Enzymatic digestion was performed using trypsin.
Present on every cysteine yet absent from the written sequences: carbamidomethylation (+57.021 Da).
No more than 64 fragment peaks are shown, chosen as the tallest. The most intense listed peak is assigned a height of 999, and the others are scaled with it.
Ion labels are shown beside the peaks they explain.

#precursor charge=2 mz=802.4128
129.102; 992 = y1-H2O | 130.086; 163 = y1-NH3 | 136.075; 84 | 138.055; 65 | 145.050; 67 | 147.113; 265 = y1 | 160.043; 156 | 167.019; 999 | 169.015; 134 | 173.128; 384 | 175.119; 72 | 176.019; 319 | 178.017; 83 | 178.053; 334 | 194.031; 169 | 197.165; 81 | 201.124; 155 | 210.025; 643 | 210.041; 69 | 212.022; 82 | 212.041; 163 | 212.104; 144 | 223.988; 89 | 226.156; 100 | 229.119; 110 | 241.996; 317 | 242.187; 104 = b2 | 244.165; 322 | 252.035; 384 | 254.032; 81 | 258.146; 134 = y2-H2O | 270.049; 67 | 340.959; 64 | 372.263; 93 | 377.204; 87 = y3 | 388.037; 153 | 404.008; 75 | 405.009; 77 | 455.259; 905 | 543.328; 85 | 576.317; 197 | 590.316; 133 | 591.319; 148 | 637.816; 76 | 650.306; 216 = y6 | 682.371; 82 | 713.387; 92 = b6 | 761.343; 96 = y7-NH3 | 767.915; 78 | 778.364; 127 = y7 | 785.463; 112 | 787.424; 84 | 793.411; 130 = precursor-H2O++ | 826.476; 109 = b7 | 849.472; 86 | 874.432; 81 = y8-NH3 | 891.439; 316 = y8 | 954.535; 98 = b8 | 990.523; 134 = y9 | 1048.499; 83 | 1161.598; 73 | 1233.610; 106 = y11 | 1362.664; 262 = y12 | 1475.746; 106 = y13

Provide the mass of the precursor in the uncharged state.
Subtract 1.00728 from the m/z and multiply the result by 2: 1602.811 Da.

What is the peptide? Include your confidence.
KIEENVLQGSETEK - 99%

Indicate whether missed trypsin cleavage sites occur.
1, located after K1.